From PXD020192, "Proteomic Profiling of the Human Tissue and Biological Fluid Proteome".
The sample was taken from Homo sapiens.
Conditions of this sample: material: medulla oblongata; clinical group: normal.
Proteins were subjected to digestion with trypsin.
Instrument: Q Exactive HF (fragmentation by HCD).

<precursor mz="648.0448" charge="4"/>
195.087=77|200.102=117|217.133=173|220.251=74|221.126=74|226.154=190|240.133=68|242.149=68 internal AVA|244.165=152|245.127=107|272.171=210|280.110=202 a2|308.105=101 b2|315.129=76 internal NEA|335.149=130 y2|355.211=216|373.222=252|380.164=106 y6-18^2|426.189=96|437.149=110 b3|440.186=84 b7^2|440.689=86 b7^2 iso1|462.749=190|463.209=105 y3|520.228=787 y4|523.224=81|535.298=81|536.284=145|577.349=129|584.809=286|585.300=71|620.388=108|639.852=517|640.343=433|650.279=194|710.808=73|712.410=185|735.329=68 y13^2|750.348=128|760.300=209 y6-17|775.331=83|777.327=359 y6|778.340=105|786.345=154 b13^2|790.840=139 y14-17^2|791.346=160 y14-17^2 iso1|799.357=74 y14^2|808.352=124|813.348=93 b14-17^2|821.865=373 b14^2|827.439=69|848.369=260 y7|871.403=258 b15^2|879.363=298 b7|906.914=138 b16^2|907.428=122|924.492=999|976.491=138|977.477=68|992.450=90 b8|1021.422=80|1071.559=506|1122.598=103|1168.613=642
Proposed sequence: C[Carbamidomethyl]FEKNEAIQAAH[Carbamidomethyl]DAVAQEGQC[Carbamidomethyl]R (confidence 0.65); C[Carbamidomethyl]FEKNEAIQAAHD[Carbamidomethyl]AVAQEGQC[Carbamidomethyl]R (confidence 0.05)
Observed mass: 2588.150 Da